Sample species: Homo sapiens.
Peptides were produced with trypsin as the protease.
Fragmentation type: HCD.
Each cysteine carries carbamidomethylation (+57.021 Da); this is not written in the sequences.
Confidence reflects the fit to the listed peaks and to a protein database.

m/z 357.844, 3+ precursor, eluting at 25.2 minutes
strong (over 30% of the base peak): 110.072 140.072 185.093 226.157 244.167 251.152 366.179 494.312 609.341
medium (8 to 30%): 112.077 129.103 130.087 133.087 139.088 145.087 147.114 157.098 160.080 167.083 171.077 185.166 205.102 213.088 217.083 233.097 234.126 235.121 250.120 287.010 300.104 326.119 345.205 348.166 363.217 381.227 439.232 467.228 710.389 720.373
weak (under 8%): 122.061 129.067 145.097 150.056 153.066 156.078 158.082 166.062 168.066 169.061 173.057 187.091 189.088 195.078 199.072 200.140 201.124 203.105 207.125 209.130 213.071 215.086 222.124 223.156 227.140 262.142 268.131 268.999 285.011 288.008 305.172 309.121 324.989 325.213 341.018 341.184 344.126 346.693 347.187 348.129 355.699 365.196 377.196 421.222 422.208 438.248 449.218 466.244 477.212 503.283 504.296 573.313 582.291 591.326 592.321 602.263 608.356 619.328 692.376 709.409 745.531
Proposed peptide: ETMTN[+0.9840]LHPK (prob. 99%)
Chemical formula: C45H74N12O16S; Matched intensity: 43%; Species: Homo sapiens; Order not shown by the fragments: E1-T2
Marked peaks: y1 +K = 147.114, y2 +P = 244.167, y3 +H = 381.227, y4 +L = 494.312, y5 +N[+0.9840] = 609.341, y5++ = 305.172, y6 +T = 710.389, y6++ = 355.699, y7++ +M = 421.222, y1-H2O = 129.103, y1-NH3 = 130.087, y2-H2O = 226.157, y2-NH3 = 227.140, y3-H2O = 363.217, y6-H2O = 692.376, y6-H2O++ = 346.693, y6-NH3++ = 347.187, b2-H2O = 213.088, b3-H2O = 344.126, a2 = 203.105, internal N[+0.9840]LH = 366.179, internal TN[+0.9840]LH = 467.228, H immonium = 110.072